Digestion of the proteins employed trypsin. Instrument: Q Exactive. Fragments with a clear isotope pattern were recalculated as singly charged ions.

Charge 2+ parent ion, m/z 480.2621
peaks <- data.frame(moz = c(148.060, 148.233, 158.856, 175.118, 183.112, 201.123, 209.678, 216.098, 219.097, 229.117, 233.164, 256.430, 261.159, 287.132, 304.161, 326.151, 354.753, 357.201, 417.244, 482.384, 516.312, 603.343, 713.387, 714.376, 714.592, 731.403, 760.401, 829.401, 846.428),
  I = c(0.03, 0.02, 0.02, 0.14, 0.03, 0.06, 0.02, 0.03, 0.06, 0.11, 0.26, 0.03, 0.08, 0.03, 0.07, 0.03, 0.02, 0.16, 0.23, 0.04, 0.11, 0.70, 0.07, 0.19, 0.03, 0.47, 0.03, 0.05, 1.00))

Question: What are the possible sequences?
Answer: IDQSVLER, almost certain, 99%

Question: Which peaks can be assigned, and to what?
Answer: y1 = 175.12; a2 = 201.12; int. QS = 216.10; b2 = 229.12; y2-NH3 = 287.13; y2 = 304.16; y6-H2O++ = 357.20; y3 = 417.24; y4 = 516.31; y5 = 603.34; y6-H2O = 713.39; y6-NH3 = 714.38; y6 = 731.40; y7-NH3 = 829.40; y7 = 846.43

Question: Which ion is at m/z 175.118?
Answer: The signal at m/z 175.118 is annotated y1: the last residue (R), charge 1+.

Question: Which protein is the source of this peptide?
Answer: Unconventional myosin-Ib (MYO1B, O43795), residues 315 to 322.

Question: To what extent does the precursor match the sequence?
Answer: The m/z calculates to 480.2615, so the error is +1.3 ppm.